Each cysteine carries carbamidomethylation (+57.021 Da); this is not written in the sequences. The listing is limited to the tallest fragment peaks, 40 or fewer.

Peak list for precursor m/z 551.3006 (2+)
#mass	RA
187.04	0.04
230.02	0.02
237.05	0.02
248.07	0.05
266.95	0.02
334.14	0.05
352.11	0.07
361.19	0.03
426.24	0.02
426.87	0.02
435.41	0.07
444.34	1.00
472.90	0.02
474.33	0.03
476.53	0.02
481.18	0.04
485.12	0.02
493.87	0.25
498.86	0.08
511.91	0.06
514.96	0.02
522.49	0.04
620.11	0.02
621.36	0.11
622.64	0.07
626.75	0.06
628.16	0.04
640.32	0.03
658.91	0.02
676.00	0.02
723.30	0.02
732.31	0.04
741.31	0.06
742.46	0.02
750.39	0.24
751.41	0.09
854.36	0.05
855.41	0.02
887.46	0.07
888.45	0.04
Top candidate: DVHEFLLTK
Reliability: very strong
Close rivals: -
Molecular formula: C51H80N12O15
Calculated mass: 1100.5866 Da
Error: +0.0 ppm
Explained intensity: 79%
Bond coverage: 7 of 8
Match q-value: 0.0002
Order taken from the database: T8-K9
Peaks accounted for: 444.34 [y7++], 493.87 [y8++], 750.39 [y6], 621.36 [y5], 751.41 [y6 M+1], 352.11 [b3], 887.46 [y7], 741.31 [b6], 854.36 [b7], 334.14 [b3-H2O], 248.07 [y2], 888.45 [y7 M+1], 481.18 [b4], 732.31 [y6-H2O], 628.16 [b5], 187.04 [a2], 474.33 [y4], 361.19 [y3], 742.46 [b6 M+1], 855.41 [b7 M+1], 723.30 [b6-H2O]

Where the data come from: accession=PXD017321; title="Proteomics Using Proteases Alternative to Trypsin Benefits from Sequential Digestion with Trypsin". Taxonomy: Schizosaccharomyces pombe OY26. The study compares proteases alternative to trypsin (elastase, AspN, GluC, chymotrypsin, proteinase K), alone or in sequential digestion with trypsin, for protein identification and sequence coverage in fission yeast whole cell lysates. The runs deposited here are replicate digests of one lysate with AspN or GluC. Conditions of this sample: strain: oy26; material: whole cell lysate; extract: in-gel digest with AspN. Enzyme used for proteolysis: Asp-N. The instrument was LTQ Orbitrap Elite, and the fragmentation method was CID. Fragments were measured at unit resolution, so match them within 0.5 m/z.